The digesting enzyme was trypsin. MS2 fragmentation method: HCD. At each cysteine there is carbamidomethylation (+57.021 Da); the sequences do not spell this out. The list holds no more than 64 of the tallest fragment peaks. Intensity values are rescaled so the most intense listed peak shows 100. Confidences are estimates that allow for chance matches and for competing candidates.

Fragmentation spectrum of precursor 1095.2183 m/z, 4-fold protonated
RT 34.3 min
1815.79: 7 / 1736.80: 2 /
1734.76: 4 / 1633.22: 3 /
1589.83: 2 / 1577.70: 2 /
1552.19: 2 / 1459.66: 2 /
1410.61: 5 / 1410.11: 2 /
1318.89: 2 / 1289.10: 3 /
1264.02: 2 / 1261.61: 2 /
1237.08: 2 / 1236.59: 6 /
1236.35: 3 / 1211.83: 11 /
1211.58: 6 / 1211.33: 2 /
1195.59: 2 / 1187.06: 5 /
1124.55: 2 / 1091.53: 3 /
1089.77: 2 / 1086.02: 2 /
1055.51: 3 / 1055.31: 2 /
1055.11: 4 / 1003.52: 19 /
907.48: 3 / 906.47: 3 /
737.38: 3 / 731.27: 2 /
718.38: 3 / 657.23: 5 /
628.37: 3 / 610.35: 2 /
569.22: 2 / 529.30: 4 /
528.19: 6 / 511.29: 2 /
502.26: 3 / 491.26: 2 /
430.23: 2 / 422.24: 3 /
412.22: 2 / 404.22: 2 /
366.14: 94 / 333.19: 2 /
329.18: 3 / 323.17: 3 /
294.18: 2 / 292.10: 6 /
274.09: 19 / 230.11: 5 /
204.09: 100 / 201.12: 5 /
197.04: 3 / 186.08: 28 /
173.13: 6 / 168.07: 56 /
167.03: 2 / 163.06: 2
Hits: unassigned
Precursor neutral mass: 4376.844 Da